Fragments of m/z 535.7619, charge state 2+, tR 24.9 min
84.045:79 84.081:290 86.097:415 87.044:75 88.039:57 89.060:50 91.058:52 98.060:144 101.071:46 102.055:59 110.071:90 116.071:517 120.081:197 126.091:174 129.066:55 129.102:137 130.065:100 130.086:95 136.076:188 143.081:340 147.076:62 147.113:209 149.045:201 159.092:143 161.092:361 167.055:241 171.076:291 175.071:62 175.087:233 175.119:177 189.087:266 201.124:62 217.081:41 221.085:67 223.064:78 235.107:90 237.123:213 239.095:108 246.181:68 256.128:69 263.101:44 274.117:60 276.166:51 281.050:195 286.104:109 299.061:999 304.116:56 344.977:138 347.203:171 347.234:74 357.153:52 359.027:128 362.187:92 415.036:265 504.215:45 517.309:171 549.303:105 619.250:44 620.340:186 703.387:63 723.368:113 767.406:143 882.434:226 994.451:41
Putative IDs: {"STDFAW[+15.9949]TVK": 0.75}
Measured neutral mass: 1069.509 Da
Ion assignments: y1 at 147.11 | y2 at 246.18 | y4 at 549.30 | y5 at 620.34 | y6 at 767.41 | y7 at 882.43 | b2 at 189.09 | b3 at 304.12 | y1-H2O at 129.10 | y1-NH3 at 130.09 | b2-H2O at 171.08 | b3-H2O at 286.10 | a2 at 161.09 | Imm-K-NH3 at 84.08 | Imm-D at 88.04 | Imm-F at 120.08 | Imm-W at 159.09

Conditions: Organism of origin: Drosophila melanogaster. Recorded for this sample: material: larval hemolymph; genotype: fat body Mgat2-V5-TurboID (Golgi-targeted); treatment: wing disc ablation. The digestion used trypsin. Recorded with HCD fragmentation (instrument: Q Exactive).